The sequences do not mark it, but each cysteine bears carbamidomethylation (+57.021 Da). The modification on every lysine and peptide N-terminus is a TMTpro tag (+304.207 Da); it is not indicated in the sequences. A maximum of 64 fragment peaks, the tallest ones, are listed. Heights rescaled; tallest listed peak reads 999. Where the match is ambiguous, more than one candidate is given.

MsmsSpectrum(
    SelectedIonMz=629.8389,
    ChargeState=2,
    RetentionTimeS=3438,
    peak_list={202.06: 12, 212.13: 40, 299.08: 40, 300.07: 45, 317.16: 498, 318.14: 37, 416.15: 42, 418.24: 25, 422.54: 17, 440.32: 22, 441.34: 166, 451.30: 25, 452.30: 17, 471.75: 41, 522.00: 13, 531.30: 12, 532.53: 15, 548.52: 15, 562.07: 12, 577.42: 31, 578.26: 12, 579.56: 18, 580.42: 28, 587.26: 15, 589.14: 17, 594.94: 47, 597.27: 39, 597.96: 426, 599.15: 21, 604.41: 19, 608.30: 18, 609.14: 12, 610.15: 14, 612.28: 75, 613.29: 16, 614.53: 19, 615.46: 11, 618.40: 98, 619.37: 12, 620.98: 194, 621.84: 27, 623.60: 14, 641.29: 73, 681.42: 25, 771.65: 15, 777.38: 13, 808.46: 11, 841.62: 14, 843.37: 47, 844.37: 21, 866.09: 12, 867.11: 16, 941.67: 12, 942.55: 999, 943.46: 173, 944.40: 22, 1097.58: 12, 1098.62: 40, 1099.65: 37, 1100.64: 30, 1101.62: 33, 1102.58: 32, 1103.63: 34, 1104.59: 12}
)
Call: ANQPQVPNS
Conf.: 0.90
Alternative assignments: none
Modified residues: only the fixed ones | Formula: C47[13C]7H88N14[15N]2O18 | Calculated mass: 1257.6638 Da | Precursor mass error: -0.4 ppm | Matched intensity: 57% | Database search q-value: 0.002 | Protein match: Endoribonuclease Dicer (DICER1, Q9UPY3) | Protein's organism: Homo sapiens | Stretches of unproven order: A1-Q3, P4-Q5, P7-S9
Ions assigned: y3-H2O at 299.08, y3-NH3 at 300.07, y3 at 317.16, y4 at 416.15, b3 at 618.40, b3 M+1 at 619.37, parent-H2O(2+) at 620.98, y6 at 641.29, b5 at 843.37, b5 M+1 at 844.37, b6 at 942.55, b6 M+1 at 943.46

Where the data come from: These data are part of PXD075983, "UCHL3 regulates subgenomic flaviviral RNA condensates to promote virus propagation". This sample is of Homo sapiens origin. Experimental condition: strain: HEK293; material: streptavidin pulldown of cell lysate; extract: biotinylated proteins (BASU proximity labelling, streptavidin enrichment); mixed conditions: ZIKV sfRNA-BoxB or control RNA motif, Zika virus or mock infection. Digestion enzyme: trypsin. MS instrument: Q Exactive HF | fragmentation: CID. Expect fragment mass errors of up to 0.5 m/z.